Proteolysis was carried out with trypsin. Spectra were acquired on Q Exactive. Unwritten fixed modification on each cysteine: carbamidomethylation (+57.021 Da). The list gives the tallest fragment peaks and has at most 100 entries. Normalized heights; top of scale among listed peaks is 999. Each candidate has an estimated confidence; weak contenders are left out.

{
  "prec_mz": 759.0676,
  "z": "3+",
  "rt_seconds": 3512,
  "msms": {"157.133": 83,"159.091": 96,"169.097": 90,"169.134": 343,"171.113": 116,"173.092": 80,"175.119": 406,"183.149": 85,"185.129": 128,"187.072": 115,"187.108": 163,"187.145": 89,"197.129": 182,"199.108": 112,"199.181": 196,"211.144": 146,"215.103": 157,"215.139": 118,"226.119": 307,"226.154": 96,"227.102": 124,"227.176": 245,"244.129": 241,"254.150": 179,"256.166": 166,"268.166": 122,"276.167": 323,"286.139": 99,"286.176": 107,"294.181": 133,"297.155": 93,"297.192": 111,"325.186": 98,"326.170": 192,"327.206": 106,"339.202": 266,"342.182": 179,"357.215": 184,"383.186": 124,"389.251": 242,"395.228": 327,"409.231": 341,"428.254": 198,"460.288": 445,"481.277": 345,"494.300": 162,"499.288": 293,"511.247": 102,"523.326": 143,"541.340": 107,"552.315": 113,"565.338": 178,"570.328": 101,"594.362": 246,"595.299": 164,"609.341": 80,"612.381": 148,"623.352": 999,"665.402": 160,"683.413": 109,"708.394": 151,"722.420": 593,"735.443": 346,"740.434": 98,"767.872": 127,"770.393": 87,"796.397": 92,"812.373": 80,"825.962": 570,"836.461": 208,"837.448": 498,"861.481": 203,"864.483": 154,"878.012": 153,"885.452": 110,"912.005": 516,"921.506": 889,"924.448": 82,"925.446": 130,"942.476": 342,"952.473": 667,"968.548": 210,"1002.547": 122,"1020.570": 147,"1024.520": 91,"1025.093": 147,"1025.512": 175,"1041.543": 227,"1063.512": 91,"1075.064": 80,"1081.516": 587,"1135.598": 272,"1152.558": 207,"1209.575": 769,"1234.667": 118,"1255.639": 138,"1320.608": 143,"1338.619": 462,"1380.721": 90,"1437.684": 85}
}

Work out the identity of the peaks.
y9	921.51
y7	735.44
b10	942.48
y3	395.23
y11	1135.60
b2	227.18
b11	1041.54
a2	199.18
y5	565.34
int GVV	256.17
y4	494.30
y8	864.48
y10	1020.57
b13	1255.64
y2	294.18
b10-NH3	925.45
y12	1234.67
b9	885.45
int AGVV	327.21
int VGE	286.14
b8-H2O	796.40
b11-NH3	1024.52
b10-H2O	924.45

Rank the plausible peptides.
LLVGMGENAGVVDVGEGLAVTFK
Confidence: 0.90
Competing matches: none

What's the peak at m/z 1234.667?
m/z 1234.667 is identified as y12, representing the last 12 residues (VDVGEGLAVTFK), charge 1+.